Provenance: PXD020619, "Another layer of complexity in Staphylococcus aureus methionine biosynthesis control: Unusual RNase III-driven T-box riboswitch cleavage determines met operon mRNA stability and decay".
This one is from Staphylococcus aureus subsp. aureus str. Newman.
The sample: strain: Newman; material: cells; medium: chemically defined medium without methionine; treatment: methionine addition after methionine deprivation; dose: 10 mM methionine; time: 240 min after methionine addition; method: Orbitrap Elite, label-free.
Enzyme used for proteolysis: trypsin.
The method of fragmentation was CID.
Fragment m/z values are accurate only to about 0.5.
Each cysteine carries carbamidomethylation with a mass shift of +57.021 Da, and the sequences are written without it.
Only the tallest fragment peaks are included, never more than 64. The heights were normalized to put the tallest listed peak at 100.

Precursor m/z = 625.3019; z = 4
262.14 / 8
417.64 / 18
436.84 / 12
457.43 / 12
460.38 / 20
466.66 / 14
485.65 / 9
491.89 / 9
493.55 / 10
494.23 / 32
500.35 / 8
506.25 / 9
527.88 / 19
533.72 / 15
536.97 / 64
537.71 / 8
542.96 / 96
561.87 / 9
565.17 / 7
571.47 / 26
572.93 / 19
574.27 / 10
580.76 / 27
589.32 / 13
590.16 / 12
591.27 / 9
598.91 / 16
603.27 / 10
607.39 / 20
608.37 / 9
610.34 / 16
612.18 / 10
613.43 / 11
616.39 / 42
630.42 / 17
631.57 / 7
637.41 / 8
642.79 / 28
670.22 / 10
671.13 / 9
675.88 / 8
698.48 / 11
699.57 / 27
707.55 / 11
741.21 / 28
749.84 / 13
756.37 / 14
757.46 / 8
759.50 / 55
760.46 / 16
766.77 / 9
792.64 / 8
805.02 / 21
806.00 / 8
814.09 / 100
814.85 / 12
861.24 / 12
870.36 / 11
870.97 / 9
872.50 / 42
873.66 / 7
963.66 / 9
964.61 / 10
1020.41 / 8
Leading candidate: RDSDDATHSHQFTQIEGLVVDK, 99%
PTMs: none
Molecular formula: C105H164N32O39
Theoretical neutral mass: 2497.1833 Da
Intensity explained: 44%
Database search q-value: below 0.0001
Organism: Staphylococcus aureus
Residues whose order the peaks leave open: R1-D4, A6-H10, Q11-F12, D21-K22
Assigned peaks: 262.14 y2+ | 436.84 y8++ | 460.38 y4+ | 542.96 b14+++ | 561.87 b10++ | 589.32 b5+ | 613.43 y6-NH3+ | 630.42 y6+ | 631.57 y6+ iso1 | 675.88 y18+++ | 699.57 b12++ | 749.84 b13++ | 759.50 y7+ | 760.46 y7+ iso1 | 805.02 b14-H2O++ | 814.09 b14++ | 870.36 b15++ or a8+ | 872.50 y8+ | 873.66 y8+ iso1 | 963.66 b17++ | 1020.41 b18++